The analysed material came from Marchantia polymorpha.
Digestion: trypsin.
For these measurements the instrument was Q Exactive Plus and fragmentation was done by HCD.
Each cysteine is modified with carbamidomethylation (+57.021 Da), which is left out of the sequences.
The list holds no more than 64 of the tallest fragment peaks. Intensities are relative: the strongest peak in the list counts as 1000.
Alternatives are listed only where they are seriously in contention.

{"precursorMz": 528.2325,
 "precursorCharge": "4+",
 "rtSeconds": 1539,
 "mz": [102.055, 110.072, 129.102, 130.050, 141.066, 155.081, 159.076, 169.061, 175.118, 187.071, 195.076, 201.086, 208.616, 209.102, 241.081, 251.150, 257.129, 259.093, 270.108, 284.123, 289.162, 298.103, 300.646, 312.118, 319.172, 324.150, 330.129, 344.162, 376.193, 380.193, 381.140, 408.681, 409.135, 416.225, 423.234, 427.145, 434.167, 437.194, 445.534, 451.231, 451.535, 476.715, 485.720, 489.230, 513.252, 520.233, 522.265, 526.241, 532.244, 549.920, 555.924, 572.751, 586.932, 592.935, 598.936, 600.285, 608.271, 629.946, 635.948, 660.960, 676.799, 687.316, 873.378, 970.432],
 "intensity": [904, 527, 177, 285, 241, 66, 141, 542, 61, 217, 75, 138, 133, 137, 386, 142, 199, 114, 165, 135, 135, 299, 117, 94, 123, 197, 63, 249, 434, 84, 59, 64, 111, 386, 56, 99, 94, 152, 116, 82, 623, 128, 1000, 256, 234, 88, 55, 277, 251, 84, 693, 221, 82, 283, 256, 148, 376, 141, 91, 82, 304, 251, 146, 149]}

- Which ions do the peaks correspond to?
  175.118	y1 +R
289.162	y3 +GG
376.193	y4 +S
513.252	y5 +H
257.129	y5++
600.285	y6 +S
300.646	y6++
687.316	y7 +S
344.162	y7++
408.681	y8++ +E
873.378	y9 +G
437.194	y9++
970.432	y10 +P
485.720	y10++
324.150	y10+++
572.751	y12++ +SS
608.271	y13++ +A
676.799	y14++ +H
451.535	y14+++
489.230	y15+++ +L
532.244	y16+++ +E
555.924	y17+++ +A
598.936	y18+++ +E
660.960	y20+++ +GE
187.071	b2 +EG
476.715	y10-H2O++
520.233	y11-H2O++
169.061	b2-H2O
298.103	b3-H2O
427.145	b4-H2O
102.055	a1
159.076	a2
155.081	int PG
201.086	int EA
209.102	int HA
241.081	int EE-H2O
251.150	int LH
259.093	int EE
284.123	int PGE
312.118	int EEA-H2O
330.129	int EEA
380.193	int ELH
451.231	int AELH
110.072	Imm-H

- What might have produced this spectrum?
  EGEEAELHASSPGESSHSGGR
Assignment confidence: near certain, 99%
Other possibilities: none close

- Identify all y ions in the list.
  y1, y3, y4, y5, y6, y7, y8, y9, y10, y12, y13, y14, y15, y16, y17, y18 and y20.

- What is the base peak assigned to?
  mz=485.720; ion=y10++; description=the last 10 residues (PGESSHSGGR), charge 2+